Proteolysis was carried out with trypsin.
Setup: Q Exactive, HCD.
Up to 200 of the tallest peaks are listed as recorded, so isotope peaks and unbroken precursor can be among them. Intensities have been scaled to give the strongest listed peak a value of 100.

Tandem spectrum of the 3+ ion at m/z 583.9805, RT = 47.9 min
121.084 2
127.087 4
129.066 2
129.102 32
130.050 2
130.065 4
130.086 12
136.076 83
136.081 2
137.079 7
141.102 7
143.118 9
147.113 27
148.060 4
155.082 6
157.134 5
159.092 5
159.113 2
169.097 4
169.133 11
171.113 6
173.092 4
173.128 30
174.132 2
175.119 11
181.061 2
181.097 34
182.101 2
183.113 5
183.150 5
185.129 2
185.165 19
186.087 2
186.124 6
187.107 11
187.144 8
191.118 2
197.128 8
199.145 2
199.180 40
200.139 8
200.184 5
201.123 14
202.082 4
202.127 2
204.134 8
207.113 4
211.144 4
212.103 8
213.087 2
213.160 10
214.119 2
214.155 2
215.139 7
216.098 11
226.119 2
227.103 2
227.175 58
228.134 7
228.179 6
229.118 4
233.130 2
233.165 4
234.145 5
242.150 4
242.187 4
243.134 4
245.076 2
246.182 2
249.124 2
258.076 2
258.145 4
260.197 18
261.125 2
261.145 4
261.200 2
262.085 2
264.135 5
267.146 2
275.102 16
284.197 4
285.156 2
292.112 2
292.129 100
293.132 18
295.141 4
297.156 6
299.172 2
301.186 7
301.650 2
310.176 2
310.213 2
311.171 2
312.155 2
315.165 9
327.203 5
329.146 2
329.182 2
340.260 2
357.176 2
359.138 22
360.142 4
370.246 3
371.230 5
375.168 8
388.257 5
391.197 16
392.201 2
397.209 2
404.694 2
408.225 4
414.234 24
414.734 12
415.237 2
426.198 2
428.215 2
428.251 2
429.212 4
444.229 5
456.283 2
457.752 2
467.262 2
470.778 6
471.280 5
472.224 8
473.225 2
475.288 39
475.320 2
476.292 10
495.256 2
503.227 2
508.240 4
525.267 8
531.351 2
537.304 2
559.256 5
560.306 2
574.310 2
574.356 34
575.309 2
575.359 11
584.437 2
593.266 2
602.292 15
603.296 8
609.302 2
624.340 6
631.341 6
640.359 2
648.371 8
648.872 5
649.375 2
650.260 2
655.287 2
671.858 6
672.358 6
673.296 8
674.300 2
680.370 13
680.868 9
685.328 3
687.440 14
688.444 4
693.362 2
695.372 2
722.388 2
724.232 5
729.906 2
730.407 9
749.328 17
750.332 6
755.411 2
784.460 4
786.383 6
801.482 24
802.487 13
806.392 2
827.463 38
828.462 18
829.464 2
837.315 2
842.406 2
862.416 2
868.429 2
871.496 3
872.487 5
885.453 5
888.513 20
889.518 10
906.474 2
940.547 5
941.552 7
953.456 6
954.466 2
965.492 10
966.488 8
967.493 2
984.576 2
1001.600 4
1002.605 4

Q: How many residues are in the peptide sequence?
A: Residue count: 16.

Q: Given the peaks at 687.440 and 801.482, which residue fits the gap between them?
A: Between the peaks lies a gap of 114.042, matching asparagine (N), for which the residue mass is 114.043.

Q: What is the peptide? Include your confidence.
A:
1. YQVPGGM[+15.9949]LSNLVSQLK, 99%

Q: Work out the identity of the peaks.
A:
- internal PG-CO, 127.087
- y1-H2O, 129.102
- y1-NH3, 130.086
- imm Y, 136.076
- imm Y isotope, 137.079
- y1, 147.113
- internal PG, 155.082
- internal VS-CO, 159.113
- internal VS-H2O, 169.097
- internal VP-CO, 169.133
- internal LS-CO, 173.128
- internal LS-CO isotope, 174.132
- internal LS-H2O, 183.113
- internal LV-CO, 185.165
- internal VS, 187.107
- internal VP, 197.128
- internal QV-CO, 200.139
- internal LS, 201.123
- internal SN, 202.082
- internal LS isotope, 202.127
- internal PGG, 212.103
- internal LV, 213.160
- internal QL-CO, 214.155
- internal SQ, 216.098
- internal QV, 228.134
- internal M[+15.9949]L-CO, 233.130
- internal QL, 242.150
- y2-H2O, 242.187
- y2, 260.197
- internal M[+15.9949]L, 261.125
- y2 isotope, 261.200
- internal GGM[+15.9949], 262.085
- a2, 264.135
- b2-NH3, 275.102
- b2, 292.129
- b2 isotope, 293.132
- internal LSN-H2O, 297.156
- internal VPGG, 311.171
- internal LSN, 315.165
- internal NLV, 327.203
- internal SQL, 329.182
- internal PGGM[+15.9949], 359.138
- internal PGGM[+15.9949] isotope, 360.142
- y3-H2O, 370.246
- y3-NH3, 371.230
- internal GGM[+15.9949]L, 375.168
- y3, 388.257
- b3, 391.197
- b3 isotope, 392.201
- internal SNLV, 414.234
- internal SNLV isotope, 415.237
- internal LSNL, 428.251
- internal PGGM[+15.9949]L, 472.224
- internal PGGM[+15.9949]L isotope, 473.225
- y4, 475.288
- y4 isotope, 476.292
- internal PGGM[+15.9949]LS, 559.256
- y5, 574.356
- y5 isotope, 575.359
- b6, 602.292
- b6 isotope, 603.296
- y13-CH4SO++, 648.371
- y13-CH4SO++ isotope, 648.872
- y13-CH4SO++ 2nd isotope, 649.375
- y13-NH3++, 671.858
- y13-NH3++ isotope, 672.358
- y13++, 680.370
- y13++ isotope, 680.868
- b7-CH4SO, 685.328
- y6, 687.440
- y6 isotope, 688.444
- y14++, 729.906
- b7, 749.328
- b7 isotope, 750.332
- y7-NH3, 784.460
- y7, 801.482
- y7 isotope, 802.487
- b8, 862.416
- y8, 888.513
- y8 isotope, 889.518
- y9-NH3, 984.576
- y9, 1001.600
- y9 isotope, 1002.605

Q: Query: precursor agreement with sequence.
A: Taking 583.9783 as the calculated m/z, the error equals +3.7 ppm.

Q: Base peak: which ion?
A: You are looking at b2 at m/z 292.129, which corresponds to the first 2 residues (YQ), charge 1+.

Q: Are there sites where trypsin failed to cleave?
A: Zero.